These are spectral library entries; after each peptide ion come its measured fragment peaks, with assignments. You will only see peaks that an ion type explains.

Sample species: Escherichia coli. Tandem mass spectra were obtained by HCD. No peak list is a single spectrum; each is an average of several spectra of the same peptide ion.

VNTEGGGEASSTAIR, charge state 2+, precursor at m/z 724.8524
1) {175.119, 0.212} <y1>
2) {186.124, 0.050} <a2>
3) {197.092, 0.112} <b2-NH3>
4) {198.088, 0.066} <internal NT-H2O>
5) {203.103, 0.117} <internal TE-CO>
6) {214.119, 0.390} <b2>
7) {216.098, 0.138} <internal NT>
8) {231.098, 0.116} <internal TE>
9) {297.156, 0.129} <b3-H2O>
10) {315.168, 0.150} <b3>
11) {359.241, 0.054} <y3>
12) {426.199, 0.052} <b4-H2O>
13) {547.323, 0.115} <y5>
14) {609.294, 0.040} <y13-H2O^2+>
15) {634.352, 0.250} <y6>
16) {666.312, 0.039} <y14-H2O^2+>
17) {705.390, 0.376} <y7>
18) {715.854, 0.042} <p-H2O^2+>
19) {834.435, 0.110} <y8>
20) {891.456, 0.207} <y9>
21) {948.472, 0.326} <y10>
22) {1005.497, 1.000} <y11>
23) {1134.535, 0.313} <y12>
24) {1235.584, 0.240} <y13>
Assignment confidence: secure

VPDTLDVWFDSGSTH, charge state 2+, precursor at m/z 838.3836
1) {156.077, 1.000} <y1>
2) {159.092, 0.293} <Imm-W>
3) {169.133, 0.338} <a2>
4) {185.092, 0.154} <internal PD-CO>
5) {197.128, 0.229} <b2>
6) {213.087, 0.622} <internal PD>
7) {257.124, 0.291} <y2>
8) {296.123, 0.289} <internal PDT-H2O>
9) {312.155, 0.259} <b3>
10) {314.134, 0.647} <internal PDT>
11) {401.177, 0.248} <y4>
12) {413.203, 0.236} <b4>
13) {427.219, 0.228} <internal PDTL>
14) {488.209, 0.640} <y5>
15) {542.245, 0.598} <internal PDTLD>
16) {603.236, 0.474} <y6>
17) {623.302, 0.160} <b6-H2O>
18) {641.314, 0.576} <b6>
19) {750.304, 0.636} <y7>
20) {936.383, 0.925} <y8>
21) {1035.453, 0.366} <y9>
22) {1150.478, 0.521} <y10>
23) {1263.562, 0.209} <y11>
24) {1364.613, 0.177} <y12>
25) {1479.637, 0.170} <y13>
Assignment confidence: secure

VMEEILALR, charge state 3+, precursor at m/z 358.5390
1) {158.092, 0.189} <y1-NH3>
2) {175.119, 1.000} <y1>
3) {203.121, 0.390} <a2>
4) {231.117, 0.280} <b2>
5) {259.093, 0.274} <internal EE>
6) {261.091, 0.186} <internal ME>
7) {271.178, 0.170} <y2-NH3>
8) {288.203, 0.286} <y2>
9) {342.215, 0.119} <y3-NH3>
10) {360.159, 0.205} <b3>
11) {372.177, 0.097} <internal EEI>
12) {390.132, 0.204} <internal MEE>
13) {472.325, 0.402} <y4>
14) {489.203, 0.156} <b4>
Assignment confidence: secure